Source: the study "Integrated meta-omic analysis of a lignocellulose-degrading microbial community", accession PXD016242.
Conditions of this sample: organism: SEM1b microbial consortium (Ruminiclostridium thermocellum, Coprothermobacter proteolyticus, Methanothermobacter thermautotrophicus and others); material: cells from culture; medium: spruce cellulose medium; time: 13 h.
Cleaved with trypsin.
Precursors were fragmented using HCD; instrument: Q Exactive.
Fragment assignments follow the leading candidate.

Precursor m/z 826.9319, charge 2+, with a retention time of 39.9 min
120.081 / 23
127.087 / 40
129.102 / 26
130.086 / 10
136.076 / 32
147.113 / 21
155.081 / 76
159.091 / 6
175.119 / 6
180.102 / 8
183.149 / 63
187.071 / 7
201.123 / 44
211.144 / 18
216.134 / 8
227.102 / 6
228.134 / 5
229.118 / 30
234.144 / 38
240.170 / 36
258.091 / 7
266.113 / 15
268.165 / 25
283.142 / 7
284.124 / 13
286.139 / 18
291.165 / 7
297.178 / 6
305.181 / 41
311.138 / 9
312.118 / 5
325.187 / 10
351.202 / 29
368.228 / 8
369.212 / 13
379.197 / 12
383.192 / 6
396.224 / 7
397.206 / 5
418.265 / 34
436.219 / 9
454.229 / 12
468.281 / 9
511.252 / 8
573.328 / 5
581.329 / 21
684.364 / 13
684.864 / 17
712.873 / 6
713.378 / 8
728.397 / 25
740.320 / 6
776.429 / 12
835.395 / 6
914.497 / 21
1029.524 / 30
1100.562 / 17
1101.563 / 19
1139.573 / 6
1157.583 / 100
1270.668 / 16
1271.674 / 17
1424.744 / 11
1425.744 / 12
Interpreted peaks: 147.113 y1; 234.144 y2; 305.181 y3; 418.265 y4; 581.329 y5; 728.397 y6; 914.497 y8; 1029.524 y9; 1100.562 y10; 1157.583 y11; 1270.668 y12; 684.364 y13++; 1424.744 y14; 712.873 y14++; 229.118 b2; 286.139 b3; 383.192 b4; 129.102 y1-H2O; 130.086 y1-NH3; 216.134 y2-H2O; 1139.573 y11-H2O; 201.123 a2; 127.087 internal-GP-CO; 155.081 internal-GP; 183.149 internal-PI-CO; 187.071 internal-EG; 211.144 internal-PI; 266.113 internal-EGP-H2O; 268.165 internal-GPI; 283.142 internal-FY-CO; 284.124 internal-EGP; 311.138 internal-FY; 325.187 internal-GPIG; 397.206 internal-EGPI; 454.229 internal-PIGAD; 120.081 immonium F; 136.076 immonium Y; 684.864 y13++ isotope; 713.378 y14++ isotope; 1101.563 y10 isotope; 1271.674 y12 isotope; 1425.744 y14 isotope
Peptide: VEGPIGADSVFYLASK [99%]
Modified residues: none
Monoisotopic mass: 1651.8457 Da
Precursor mass error: +2.1 ppm
Share of listed intensity explained: 82%
Cleavages seen: 13 of 15
Neutral mass: 1651.849 Da
Residues the ladder does not order: V1-E2, S9-V10